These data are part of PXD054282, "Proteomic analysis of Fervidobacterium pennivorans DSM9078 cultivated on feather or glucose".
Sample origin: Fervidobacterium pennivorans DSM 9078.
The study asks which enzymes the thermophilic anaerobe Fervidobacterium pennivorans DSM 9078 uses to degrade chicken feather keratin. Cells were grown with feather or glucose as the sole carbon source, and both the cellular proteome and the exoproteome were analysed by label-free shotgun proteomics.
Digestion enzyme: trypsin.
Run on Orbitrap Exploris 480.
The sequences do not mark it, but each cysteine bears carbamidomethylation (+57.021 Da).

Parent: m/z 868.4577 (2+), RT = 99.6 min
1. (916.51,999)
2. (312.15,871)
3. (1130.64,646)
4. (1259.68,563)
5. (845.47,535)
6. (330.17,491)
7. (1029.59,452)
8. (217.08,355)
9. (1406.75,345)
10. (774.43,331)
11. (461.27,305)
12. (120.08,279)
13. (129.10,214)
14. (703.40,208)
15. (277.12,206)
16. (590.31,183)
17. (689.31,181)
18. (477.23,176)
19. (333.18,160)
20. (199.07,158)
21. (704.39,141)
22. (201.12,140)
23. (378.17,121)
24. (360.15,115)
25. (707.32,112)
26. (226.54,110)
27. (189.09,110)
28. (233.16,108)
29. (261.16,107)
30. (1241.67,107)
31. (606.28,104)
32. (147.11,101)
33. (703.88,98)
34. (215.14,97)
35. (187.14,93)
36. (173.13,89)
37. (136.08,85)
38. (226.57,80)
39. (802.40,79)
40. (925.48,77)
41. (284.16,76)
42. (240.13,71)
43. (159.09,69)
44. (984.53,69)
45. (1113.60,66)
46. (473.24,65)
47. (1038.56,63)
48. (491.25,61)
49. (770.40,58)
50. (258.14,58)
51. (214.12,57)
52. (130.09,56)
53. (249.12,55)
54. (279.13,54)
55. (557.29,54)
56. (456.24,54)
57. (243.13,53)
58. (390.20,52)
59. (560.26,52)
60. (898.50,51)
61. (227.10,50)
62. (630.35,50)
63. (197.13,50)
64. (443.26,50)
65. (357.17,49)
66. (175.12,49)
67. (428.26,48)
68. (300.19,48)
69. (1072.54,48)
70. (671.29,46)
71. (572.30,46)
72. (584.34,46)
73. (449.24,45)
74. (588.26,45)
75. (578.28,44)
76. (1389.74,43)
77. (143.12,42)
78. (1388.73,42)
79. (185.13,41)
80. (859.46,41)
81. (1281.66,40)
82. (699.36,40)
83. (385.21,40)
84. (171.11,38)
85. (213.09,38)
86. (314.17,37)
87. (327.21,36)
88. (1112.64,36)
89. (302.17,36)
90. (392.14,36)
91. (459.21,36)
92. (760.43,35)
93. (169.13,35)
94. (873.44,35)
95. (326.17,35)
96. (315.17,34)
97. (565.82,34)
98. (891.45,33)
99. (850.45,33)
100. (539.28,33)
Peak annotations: 147.11 is y1, 333.18 is y3, 461.27 is y4, 590.31 is y5, 703.40 is y6, 774.43 is y7, 845.47 is y8, 916.51 is y9, 1029.59 is y10, 1130.64 is y11, 565.82 is y11++, 1259.68 is y12, 630.35 is y12++, 1406.75 is y13, 703.88 is y13++, 217.08 is b2, 330.17 is b3, 477.23 is b4, 606.28 is b5, 707.32 is b6, 891.45 is b8, 129.10 is y1-H2O, 130.09 is y1-NH3, 258.14 is y2-H2O, 315.17 is y3-H2O, 443.26 is y4-H2O, 572.30 is y5-H2O, 898.50 is y9-H2O, 1112.64 is y11-H2O, 1241.67 is y12-H2O, 1388.73 is y13-H2O, 199.07 is b2-H2O, 312.15 is b3-H2O, 588.26 is b5-H2O, 689.31 is b6-H2O, 802.40 is b7-H2O, 873.44 is b8-H2O, 189.09 is a2, 302.17 is a3, 449.24 is a4, 578.28 is a5, 185.13 is int(IA), 187.14 is int(TL-CO), 197.13 is int(TL-H2O), 214.12 is int(AAA), 215.14 is int(TL), 233.16 is int(LF-CO), 243.13 is int(LE), 249.12 is int(FE-CO), 261.16 is int(LF), 277.12 is int(FE), 314.17 is int(ALE), 360.15 is int(FET-H2O), 378.17 is int(FET), 385.21 is int(AALE), 390.20 is int(LFE), 491.25 is int(TLFE), 120.08 is imm(F), 1389.74 is y13-H2O isotope
Putative peptide: DTLFETIAAALEKGEK 0.99
Monoisotopic mass: 1734.9040 Da
Precursor error: -1.8 ppm
Explained intensity: 81%
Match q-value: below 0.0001
Specificity: one end was not made by the enzyme